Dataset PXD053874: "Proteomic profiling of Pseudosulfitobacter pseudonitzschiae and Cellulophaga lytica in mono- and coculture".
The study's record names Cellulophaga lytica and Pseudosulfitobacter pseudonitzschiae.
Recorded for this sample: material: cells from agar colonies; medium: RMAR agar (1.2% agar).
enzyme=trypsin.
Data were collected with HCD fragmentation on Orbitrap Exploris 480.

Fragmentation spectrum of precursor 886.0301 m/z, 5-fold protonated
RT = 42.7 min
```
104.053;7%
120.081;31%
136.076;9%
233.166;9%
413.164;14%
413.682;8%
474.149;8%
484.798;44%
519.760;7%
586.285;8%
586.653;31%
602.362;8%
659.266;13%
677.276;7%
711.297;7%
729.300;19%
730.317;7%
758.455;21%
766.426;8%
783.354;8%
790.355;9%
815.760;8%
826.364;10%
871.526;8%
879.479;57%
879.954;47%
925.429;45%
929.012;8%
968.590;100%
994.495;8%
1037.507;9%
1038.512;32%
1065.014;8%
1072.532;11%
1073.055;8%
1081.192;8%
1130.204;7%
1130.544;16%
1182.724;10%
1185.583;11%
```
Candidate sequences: {"AAIQDDDPVIFMESEQMYGDKGEVPEGEYTLPLGVADIKR": 0.90}
Calculated monoisotopic mass: 4425.1032 Da | Precursor mass error: +2.5 ppm | Share of listed intensity explained: 75% | Cleavages seen: 14 of 39 | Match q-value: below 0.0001 | Precursor neutral mass: 4425.114 Da | Residues the ladder does not order: A1-D7, S14-E23, P25-E26, G27-Y29, T30-L31, P32-L33, G34-V35, A36-R40
Explained peaks: 602.362 y5, 758.455 y7, 968.590 y9, 484.798 y9^2, 1182.724 y11, 766.426 y14^2, 879.479 y16^2, 586.653 y16^3, 929.012 y17^2, 994.495 y27^3, 1037.507 y28^3, 1081.192 y29^3, 1130.204 y30^3, 729.300 b7, 826.364 b8, 925.429 b9, 1038.512 b10, 1185.583 b11, 711.297 b7-H2O, 474.149 internal QDDD, 677.276 internal PEGEYT, 104.053 imm(M), 120.081 imm(F), 136.076 imm(Y), 1130.544 y30^3 13C